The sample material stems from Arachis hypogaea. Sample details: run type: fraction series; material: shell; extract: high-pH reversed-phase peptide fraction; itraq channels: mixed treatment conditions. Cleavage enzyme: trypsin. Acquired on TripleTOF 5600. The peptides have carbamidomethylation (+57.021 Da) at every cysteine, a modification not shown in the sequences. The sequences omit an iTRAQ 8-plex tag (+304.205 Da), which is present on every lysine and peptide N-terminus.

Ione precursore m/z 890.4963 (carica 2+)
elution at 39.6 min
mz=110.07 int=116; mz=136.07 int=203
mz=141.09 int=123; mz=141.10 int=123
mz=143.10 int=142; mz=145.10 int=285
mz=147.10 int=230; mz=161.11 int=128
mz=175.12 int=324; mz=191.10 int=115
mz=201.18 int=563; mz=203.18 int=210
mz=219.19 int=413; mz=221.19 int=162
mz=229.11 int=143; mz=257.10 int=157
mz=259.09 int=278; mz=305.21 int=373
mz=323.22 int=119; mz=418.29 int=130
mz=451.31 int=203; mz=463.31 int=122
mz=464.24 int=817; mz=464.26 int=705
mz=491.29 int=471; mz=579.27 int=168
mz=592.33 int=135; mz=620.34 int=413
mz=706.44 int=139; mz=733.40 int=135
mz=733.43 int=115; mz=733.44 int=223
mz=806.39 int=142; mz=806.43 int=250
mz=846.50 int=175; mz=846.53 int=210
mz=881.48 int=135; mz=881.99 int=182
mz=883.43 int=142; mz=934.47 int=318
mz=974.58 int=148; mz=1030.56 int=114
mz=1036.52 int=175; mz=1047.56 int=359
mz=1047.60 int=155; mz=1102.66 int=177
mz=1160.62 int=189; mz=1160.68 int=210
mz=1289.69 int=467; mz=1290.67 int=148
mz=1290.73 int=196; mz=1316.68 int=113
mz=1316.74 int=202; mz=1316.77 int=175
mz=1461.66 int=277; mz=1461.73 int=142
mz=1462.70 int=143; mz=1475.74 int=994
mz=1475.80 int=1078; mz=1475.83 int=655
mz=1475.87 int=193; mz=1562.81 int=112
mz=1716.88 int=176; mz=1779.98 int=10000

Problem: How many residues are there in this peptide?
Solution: 12 amino acid residues.

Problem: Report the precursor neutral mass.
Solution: Applying (m/z − 1.00728) × 2 yields 1778.978 Da.

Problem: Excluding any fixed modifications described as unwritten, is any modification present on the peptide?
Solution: The answer is no.

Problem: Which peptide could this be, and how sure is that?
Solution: WELLQQVDTSTR, probability 99%

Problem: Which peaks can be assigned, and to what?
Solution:
* 463.31 = a1
* 464.24 = y4
* 491.29 = b1
* 579.27 = y5
* 592.33 = a2
* 620.34 = b2
* 733.43 = b3
* 806.39 = y7
* 846.50 = b4
* 881.48 = precursor-H2O++
* 881.99 = precursor-H2O++ iso1
* 934.47 = y8
* 974.58 = b5
* 1047.56 = y9
* 1160.62 = y10
* 1289.69 = y11
* 1316.74 = b8

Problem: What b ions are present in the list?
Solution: b1, b2, b3, b4, b5 and b8.

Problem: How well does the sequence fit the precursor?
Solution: Expected m/z 890.4808; deviation +17.5 ppm.

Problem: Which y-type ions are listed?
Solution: y4, y5, y7, y8, y9, y10 and y11.

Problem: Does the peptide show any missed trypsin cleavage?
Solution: The peptide contains none.